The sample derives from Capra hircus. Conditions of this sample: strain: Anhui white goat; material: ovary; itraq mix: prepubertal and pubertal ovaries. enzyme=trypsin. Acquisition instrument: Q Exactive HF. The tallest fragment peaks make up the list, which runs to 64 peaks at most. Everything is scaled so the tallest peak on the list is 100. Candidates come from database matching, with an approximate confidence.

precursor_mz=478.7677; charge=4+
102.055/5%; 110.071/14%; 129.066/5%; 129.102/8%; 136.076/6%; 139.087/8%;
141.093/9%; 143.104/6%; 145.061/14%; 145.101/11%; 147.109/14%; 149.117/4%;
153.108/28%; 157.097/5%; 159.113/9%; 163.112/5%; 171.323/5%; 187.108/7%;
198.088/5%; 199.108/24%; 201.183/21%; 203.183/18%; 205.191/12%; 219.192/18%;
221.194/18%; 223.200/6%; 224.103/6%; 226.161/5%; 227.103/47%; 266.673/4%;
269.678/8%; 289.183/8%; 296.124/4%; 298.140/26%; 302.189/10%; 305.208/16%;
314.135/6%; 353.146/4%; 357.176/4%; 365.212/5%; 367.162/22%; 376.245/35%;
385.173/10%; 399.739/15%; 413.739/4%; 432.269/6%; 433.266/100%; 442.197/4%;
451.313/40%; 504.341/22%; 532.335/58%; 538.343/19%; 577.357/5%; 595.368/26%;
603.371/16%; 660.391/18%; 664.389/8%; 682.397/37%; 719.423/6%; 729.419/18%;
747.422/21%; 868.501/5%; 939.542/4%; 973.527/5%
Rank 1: [iTRAQ8plex]-AGVAGSPEASVSGSK[iTRAQ8plex] - high
Mods: an iTRAQ 8-plex tag on the N-terminus and an iTRAQ 8-plex tag on K15; Chemical formula: C67[13C]14H138N22[15N]2O28; Calculated monoisotopic mass: 1911.0523 Da; Precursor error: -5.5 ppm; Matched intensity: 61%; Bonds covered: 12 of 14; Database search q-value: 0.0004; Protein match: AHNAK nucleoprotein (AHNAK, A0A452EQJ4); Protein's organism: Capra hircus; Neutral mass: 1911.042 Da
Peak identities: 102.055 (Imm-E), 129.066 (internal-AG), 129.102 (internal-GV-CO), 145.061 (internal-GS), 157.097 (internal-GV), 159.113 (internal-SV-CO), 187.108 (internal-SV), 226.161 (y1 2+), 227.103 (internal-PE), 269.678 (y2 2+), 289.183 (y3-H2O 2+), 305.208 (whole tag), 376.245 (b1), 433.266 (b2), 451.313 (y1), 504.341 (a3), 532.335 (b3), 538.343 (y2), 577.357 (y3-H2O), 595.368 (y3), 603.371 (b4), 660.391 (b5), 664.389 (y4-H2O), 682.397 (y4), 729.419 (b6-H2O), 747.422 (b6), 868.501 (y6), 939.542 (y7), 973.527 (b8)